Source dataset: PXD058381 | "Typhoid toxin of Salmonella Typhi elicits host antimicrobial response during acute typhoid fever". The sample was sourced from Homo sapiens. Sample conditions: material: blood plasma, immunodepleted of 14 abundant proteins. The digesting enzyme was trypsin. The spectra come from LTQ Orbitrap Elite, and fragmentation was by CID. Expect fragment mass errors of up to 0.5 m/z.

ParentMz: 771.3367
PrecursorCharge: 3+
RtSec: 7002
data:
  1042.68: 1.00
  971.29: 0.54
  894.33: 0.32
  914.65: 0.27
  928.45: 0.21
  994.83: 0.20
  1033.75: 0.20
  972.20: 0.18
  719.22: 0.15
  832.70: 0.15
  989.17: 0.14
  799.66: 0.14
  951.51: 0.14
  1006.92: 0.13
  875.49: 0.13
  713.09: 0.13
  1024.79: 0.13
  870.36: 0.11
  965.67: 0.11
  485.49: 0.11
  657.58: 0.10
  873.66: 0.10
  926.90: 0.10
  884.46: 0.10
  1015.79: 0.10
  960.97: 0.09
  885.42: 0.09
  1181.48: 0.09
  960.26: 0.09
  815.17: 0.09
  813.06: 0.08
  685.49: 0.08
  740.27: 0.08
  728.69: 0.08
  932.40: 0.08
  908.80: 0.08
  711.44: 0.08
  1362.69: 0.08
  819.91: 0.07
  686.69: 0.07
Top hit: EYANQFMWEYSTNYGQAPL
Reliability: 60%
Alternatives: something else (confidence 40%)
Fragment annotation: 485.49 y5, 884.46 b7, 1362.69 b10, 832.70 b13^2+, 914.65 b14^2+, 1006.92 b16^2+, 1042.68 b17^2+, 908.80 y15-H2O^2+, 1181.48 b9-H2O